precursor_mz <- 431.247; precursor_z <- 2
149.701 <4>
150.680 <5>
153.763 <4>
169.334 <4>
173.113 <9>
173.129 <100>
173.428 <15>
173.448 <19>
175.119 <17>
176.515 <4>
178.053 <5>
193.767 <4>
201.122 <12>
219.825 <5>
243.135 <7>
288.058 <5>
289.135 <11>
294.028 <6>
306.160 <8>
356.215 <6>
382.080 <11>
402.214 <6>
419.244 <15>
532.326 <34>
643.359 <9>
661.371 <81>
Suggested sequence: SLELLMR
Confidence: confident, 99%
PTMs: none; Formula: C37H68N10O11S; Theoretical neutral mass: 860.4790 Da; Explained intensity: 75%; Backbone bonds with an ion: 5 of 6; Measured neutral mass: 860.479 Da; Stretches of unproven order: S1-L2
Fragment annotation: 173.129 -> a2; 175.119 -> y1; 201.122 -> b2; 243.135 -> LE internal; 289.135 -> y2-17; 306.160 -> y2; 356.215 -> LEL internal; 402.214 -> y3-17; 419.244 -> y3; 532.326 -> y4; 643.359 -> y5-18; 661.371 -> y5

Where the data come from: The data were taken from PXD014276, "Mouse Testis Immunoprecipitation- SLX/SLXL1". The sample was obtained from Mus musculus. Proteins were subjected to digestion with trypsin. Fragmentation: HCD.